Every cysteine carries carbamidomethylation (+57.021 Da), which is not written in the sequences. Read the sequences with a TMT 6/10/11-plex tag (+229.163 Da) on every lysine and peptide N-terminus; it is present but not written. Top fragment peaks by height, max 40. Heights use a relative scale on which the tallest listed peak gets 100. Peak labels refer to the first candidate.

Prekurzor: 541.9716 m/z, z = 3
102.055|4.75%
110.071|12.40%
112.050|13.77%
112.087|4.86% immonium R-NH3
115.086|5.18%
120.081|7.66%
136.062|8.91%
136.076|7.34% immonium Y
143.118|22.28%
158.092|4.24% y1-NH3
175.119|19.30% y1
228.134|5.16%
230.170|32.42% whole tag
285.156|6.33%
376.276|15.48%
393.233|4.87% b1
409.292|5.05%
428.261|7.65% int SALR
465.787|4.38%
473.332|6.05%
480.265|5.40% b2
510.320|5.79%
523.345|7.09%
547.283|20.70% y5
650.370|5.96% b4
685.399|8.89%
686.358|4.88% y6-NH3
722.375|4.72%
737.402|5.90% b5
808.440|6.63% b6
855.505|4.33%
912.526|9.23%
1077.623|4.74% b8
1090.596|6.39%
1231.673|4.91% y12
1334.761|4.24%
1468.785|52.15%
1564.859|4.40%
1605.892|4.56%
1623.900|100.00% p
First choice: YSLGSALRPSTSR
Estimated confidence: very high
Modifications: only the fixed ones
Precursor error: -0.8 ppm
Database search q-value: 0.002
Organism: Homo sapiens
Observed mass: 1622.893 Da
Termini: one end was not made by the enzyme

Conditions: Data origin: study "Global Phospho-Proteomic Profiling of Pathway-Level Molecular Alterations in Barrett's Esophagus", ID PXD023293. Species sampled: Homo sapiens. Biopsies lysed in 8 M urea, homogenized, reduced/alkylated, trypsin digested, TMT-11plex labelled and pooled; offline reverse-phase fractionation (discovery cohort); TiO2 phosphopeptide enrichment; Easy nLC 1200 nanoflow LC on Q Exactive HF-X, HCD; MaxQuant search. The sample: material: esophageal biopsy; multiplexed: Barrett's esophagus, paired adjacent normal and non-Barrett's control biopsies. Cleaved with trypsin. MS/MS acquired on Q Exactive HF-X. The peak lists were processed by MaxQuant, which moves fragments of known charge to their 1+ m/z.